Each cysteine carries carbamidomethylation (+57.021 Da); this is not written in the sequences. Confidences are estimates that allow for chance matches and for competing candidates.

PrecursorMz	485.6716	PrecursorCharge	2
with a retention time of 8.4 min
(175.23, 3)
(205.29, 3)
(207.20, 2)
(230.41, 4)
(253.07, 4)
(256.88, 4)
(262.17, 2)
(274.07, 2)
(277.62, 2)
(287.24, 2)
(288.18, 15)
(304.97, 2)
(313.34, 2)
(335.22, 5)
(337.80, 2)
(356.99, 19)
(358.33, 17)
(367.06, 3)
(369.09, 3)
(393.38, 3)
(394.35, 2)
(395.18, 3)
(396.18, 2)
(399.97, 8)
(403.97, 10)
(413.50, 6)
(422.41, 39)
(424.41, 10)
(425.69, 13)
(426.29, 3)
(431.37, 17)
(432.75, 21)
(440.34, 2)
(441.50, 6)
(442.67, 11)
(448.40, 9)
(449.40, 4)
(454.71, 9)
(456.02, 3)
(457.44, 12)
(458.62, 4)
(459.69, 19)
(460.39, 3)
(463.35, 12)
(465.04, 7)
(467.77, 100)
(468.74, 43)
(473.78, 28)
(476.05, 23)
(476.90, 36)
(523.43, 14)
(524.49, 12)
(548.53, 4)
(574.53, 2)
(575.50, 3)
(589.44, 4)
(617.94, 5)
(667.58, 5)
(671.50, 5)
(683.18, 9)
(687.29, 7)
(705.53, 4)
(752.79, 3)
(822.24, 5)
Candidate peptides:
1. GDDCTSCR [0.55]
2. DGDCTSCR [0.35]
Precursor neutral mass: 969.329 Da
Assignments (first sequence):
| m/z | ion |
|---|---|
| 175.23 | y1 |
| 335.22 | y2 |
| 422.41 | y3 |
| 523.43 | y4 |
| 683.18 | y5 |
| 399.97 | y6++ |
| 457.44 | y7++ |
| 288.18 | b3 |
| 448.40 | b4 |
| 476.90 | prec-H2O++ |

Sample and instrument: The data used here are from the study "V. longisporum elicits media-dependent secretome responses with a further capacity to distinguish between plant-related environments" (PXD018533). Species of origin: Verticillium longisporum. Digestion: trypsin. Instrument: LTQ Orbitrap Velos (fragmentation by CID). Low-resolution MS/MS; allow 0.5 m/z on fragment masses.